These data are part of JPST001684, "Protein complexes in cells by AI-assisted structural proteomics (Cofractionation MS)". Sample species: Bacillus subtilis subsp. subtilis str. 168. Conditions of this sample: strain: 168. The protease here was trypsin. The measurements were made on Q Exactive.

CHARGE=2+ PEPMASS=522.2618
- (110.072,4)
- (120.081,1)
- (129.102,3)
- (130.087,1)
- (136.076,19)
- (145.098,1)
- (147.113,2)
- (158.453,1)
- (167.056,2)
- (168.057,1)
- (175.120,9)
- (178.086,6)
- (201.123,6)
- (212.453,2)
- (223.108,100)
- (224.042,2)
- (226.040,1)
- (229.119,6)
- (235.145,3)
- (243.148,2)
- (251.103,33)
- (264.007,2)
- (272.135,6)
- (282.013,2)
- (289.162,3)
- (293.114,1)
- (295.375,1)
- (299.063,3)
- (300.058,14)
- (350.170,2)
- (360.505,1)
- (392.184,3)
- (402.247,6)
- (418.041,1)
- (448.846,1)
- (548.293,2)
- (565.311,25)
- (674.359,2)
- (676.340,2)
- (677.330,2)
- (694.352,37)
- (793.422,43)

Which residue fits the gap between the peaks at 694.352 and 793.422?
The residue matching the gap of 99.070 is valine (V), residue mass 99.068.

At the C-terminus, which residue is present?
It is arginine (R).

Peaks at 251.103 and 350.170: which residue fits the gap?
Observed 99.067, residue mass 99.068, matched to valine (V).

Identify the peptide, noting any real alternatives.
SYVEYLNR (near certain, 99%)

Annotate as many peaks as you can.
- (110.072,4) [n/a]
- (120.081,1) [n/a]
- (129.102,3) [n/a]
- (130.087,1) [n/a]
- (136.076,19) [imm Y]
- (145.098,1) [n/a]
- (147.113,2) [n/a]
- (158.453,1) [n/a]
- (167.056,2) [n/a]
- (168.057,1) [n/a]
- (175.120,9) [y1]
- (178.086,6) [n/a]
- (201.123,6) [int(VE-CO)]
- (212.453,2) [n/a]
- (223.108,100) [a2]
- (224.042,2) [n/a]
- (226.040,1) [n/a]
- (229.119,6) [int(VE)]
- (235.145,3) [n/a]
- (243.148,2) [n/a]
- (251.103,33) [b2]
- (264.007,2) [n/a]
- (272.135,6) [y2-NH3]
- (282.013,2) [n/a]
- (289.162,3) [y2]
- (293.114,1) [int(EY)]
- (295.375,1) [n/a]
- (299.063,3) [n/a]
- (300.058,14) [n/a]
- (350.170,2) [b3]
- (360.505,1) [n/a]
- (392.184,3) [int(YVE)]
- (402.247,6) [y3]
- (418.041,1) [n/a]
- (448.846,1) [n/a]
- (548.293,2) [n/a]
- (565.311,25) [y4]
- (674.359,2) [n/a]
- (676.340,2) [y5-H2O]
- (677.330,2) [y5-NH3]
- (694.352,37) [y5]
- (793.422,43) [y6]

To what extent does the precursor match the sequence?
From the calculated m/z, 522.2615, an error of +0.7 ppm follows.